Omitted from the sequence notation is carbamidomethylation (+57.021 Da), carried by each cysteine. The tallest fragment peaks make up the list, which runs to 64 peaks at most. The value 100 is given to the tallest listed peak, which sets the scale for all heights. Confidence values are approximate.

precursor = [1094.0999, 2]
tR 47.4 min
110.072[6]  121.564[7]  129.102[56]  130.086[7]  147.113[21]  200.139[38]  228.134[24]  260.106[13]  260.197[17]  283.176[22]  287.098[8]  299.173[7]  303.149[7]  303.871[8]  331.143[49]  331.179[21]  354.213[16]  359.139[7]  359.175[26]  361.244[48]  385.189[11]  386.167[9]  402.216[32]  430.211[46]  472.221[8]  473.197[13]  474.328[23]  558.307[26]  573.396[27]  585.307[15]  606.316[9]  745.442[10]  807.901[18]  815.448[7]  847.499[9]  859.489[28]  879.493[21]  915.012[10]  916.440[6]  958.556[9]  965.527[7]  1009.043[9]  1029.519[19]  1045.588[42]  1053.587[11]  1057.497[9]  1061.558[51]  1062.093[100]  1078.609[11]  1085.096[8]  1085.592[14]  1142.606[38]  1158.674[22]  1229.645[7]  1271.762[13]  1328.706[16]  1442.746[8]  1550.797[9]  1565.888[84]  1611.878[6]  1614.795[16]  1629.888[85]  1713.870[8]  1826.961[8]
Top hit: VAGMAKPNM[+15.9949]IISVNGDVITIK
Confidence: very high
Chemical formula: C95H167N25O29S2 | Cleavages seen: 16 of 20 | Protein's organism: Homo sapiens | Neutral mass: 2186.185 Da | Residues the ladder does not order: V1-A2, P7-M9, G15-D16
Identified fragments: [(1062.093, "parent-CH4SO^2"), (1629.888, "y(15)"), (1565.888, "y(15)-CH4SO"), (129.102, "y(1)-H2O"), (331.143, "internal AGMA"), (361.244, "y(3)"), (430.211, "b(5)"), (1045.588, "y(10)"), (1142.606, "b(11)"), (200.139, "a(3)"), (402.216, "a(5)"), (859.489, "y(8)"), (573.396, "y(5)"), (359.175, "b(4)"), (558.307, "b(6)"), (228.134, "b(3)"), (474.328, "y(4)"), (1158.674, "y(11)"), (147.113, "y(1)"), (879.493, "y(16)^2"), (331.179, "a(4)"), (1029.519, "b(10)"), (807.901, "b(16)^2"), (260.197, "y(2)"), (1614.795, "b(16)"), (1328.706, "b(13)"), (585.307, "internal PNM[+15.9949]II"), (1085.592, "parent-NH3^2"), (1271.762, "y(12)"), (260.106, "internal AGM"), (1078.609, "b(11)-CH4SO"), (915.012, "y(17)^2"), (745.442, "y(7)"), (386.167, "internal VNGD"), (847.499, "y(16)-CH4SO^2"), (958.556, "y(9)"), (1550.797, "b(16)-CH4SO"), (1009.043, "y(19)^2"), (606.316, "b(12)-H2O^2"), (1826.961, "b(18)"), (287.098, "internal NGD"), (1085.096, "parent-H2O^2"), (472.221, "internal PNM[+15.9949]I"), (1713.870, "b(17)"), (1442.746, "b(14)"), (965.527, "b(10)-CH4SO"), (359.139, "internal PNM[+15.9949]"), (815.448, "y(15)^2"), (130.086, "y(1)-NH3"), (1229.645, "b(12)"), (1611.878, "y(15)-H2O"), (916.440, "b(9)")]

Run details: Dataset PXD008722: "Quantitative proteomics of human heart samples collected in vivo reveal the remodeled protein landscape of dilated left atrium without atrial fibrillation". The sample is from Homo sapiens. Sample conditions: material: right atrium biopsy; clinical group: mitral valve regurgitation; fraction: 5. The peptides come from proteins digested with trypsin. Run on Q Exactive, fragmented with HCD.